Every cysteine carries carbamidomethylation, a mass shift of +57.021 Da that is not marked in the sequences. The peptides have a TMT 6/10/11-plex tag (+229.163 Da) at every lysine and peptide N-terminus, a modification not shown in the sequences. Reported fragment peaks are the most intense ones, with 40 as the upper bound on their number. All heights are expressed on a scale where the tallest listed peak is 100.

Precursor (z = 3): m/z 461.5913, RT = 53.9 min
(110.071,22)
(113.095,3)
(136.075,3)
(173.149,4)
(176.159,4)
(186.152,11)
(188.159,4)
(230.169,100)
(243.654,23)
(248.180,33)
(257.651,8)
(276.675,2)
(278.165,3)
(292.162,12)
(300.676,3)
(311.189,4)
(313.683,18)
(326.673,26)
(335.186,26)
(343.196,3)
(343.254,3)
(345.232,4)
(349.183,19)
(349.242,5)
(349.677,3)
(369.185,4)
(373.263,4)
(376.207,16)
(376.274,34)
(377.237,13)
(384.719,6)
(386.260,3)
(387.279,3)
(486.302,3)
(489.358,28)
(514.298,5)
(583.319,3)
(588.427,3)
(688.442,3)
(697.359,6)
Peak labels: y(1) = 376.27; y(2) = 489.36; y(3) = 588.43; b(1) = 377.24; b(2) = 514.30; b(2) 2+ = 257.65; b(3)-H3PO4 = 583.32; b(3)-H3PO4 2+ = 292.16; b(4)-H3PO4 = 697.36; b(4)-H3PO4 2+ = 349.18; a(1) = 349.24; a(2) = 486.30; imm H = 110.07; tag ion = 230.17
Leading candidate: FHS(+79.97)NVLK
Confidence: 99%
Mods: phosphorylation on S3
Calculated monoisotopic mass: 1381.7525 Da
Error: -0.3 ppm
Intensity explained: 54%
From protein: Zinc finger BED domain-containing protein 4 (ZBED4, O75132)
Protein's organism: Homo sapiens
Neutral mass: 1381.752 Da
Order not fixed by the main ion series: S3-N4

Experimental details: Derived from Homo sapiens. Digestion was done with trypsin. MS instrument: Q Exactive.